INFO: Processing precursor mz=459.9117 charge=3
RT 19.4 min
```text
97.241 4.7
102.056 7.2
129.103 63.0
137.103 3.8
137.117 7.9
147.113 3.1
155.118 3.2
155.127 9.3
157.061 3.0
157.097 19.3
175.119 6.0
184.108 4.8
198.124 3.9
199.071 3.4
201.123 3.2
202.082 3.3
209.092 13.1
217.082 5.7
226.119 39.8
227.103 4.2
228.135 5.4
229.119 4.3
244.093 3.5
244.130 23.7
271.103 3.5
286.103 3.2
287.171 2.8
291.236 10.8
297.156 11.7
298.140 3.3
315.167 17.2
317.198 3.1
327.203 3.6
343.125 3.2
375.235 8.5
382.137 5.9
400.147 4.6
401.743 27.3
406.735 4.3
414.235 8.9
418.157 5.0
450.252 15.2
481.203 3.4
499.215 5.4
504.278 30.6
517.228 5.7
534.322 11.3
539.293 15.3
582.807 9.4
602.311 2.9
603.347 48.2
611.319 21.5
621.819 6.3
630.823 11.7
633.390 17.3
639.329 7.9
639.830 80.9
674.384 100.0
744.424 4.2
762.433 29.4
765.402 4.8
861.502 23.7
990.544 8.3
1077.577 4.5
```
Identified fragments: y1+ (155.13) | y2+ (291.24) | y4+ (534.32) | y5+ (633.39) | y5++ (317.20) | y6+ (762.43) | y7+ (861.50) | y8+ (990.54) | y9+ (1077.58) | y9++ (539.29) | y10++ (582.81) | y11++ (611.32) | y12++ (639.83) | b2+ (157.10) | b6+ (517.23) | y1-H2O+ (137.12) | y6-H2O+ (744.42) | y11-H2O++ (602.31) | y12-H2O++ (630.82) | b6-H2O+ (499.22) | a2+ (129.10) | internal-SE-H2O (199.07) | internal-EV-CO (201.12) | internal-GGS (202.08) | internal-SE (217.08) | internal-EV (229.12) | internal-NE (244.09) | imm(E) (102.06)
Putative peptide: VGGSSEVEVNEK[Label:13C(6)15N(2)]K[Label:13C(6)15N(2)]
Assignment confidence: 0.99
Alternatives: none
Modifications: a heavy SILAC label on K12 and a heavy SILAC label on K13
Monoisotopic mass: 1376.7118 Da
Bonds covered: 11 of 12
From protein: Heat shock protein 60A (Hsp60A, O02649)
Species: Drosophila melanogaster
Precursor neutral mass: 1376.713 Da

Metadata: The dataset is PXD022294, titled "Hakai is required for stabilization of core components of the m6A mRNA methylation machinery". The sample derives from Drosophila melanogaster. Protease: trypsin. Instrument: Q Exactive Plus; fragmentation: HCD.